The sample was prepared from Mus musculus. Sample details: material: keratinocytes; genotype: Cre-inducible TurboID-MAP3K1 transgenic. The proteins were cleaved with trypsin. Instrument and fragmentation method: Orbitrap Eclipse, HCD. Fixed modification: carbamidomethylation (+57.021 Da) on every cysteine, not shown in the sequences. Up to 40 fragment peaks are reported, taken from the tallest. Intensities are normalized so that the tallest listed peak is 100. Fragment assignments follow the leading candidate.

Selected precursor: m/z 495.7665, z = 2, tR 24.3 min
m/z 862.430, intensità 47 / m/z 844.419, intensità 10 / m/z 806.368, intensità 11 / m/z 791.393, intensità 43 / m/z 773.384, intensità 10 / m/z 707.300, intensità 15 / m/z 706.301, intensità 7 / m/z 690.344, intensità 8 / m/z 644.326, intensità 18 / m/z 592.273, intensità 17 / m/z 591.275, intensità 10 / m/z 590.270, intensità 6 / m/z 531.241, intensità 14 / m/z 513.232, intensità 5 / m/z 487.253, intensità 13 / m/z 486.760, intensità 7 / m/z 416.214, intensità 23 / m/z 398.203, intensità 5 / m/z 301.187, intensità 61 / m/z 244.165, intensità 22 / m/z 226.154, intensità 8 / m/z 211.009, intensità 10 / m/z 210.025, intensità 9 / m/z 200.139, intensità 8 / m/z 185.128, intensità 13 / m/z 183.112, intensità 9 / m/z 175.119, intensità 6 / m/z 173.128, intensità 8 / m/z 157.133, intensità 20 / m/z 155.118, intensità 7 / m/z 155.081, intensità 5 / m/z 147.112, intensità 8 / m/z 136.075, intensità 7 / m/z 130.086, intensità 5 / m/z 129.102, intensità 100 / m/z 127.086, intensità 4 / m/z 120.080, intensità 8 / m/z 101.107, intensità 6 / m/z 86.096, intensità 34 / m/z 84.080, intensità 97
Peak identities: 147.11 [y1] | 244.17 [y2] | 301.19 [y3] | 416.21 [y4] | 531.24 [y5] | 644.33 [y6] | 791.39 [y7] | 862.43 [y8] | 200.14 [b2] | 690.34 [b6] | 844.42 [b8] | 129.10 [y1-18] | 130.09 [y1-17] | 226.15 [y2-18] | 398.20 [y4-18] | 513.23 [y5-18] | 773.38 [y7-18] | 183.11 [b2-17] | 101.11 [a1] | 486.76 [p-18^2] | 487.25 [p-17^2] | 127.09 [internal-GP-28] | 155.08 [internal-GP] | 84.08 [immonium K-17] | 86.10 [immonium L/I] | 120.08 [immonium F]
Leading candidate: KAFLDN[+0.9840]GPK
Conf.: very high, 99%
Formula: C45H71N11O14
Calculated mass: 989.5182 Da
Share of listed intensity explained: 80%
Backbone bonds with an ion: 8 of 8
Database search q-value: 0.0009
Organism: Mus musculus
Order not shown by the fragments: none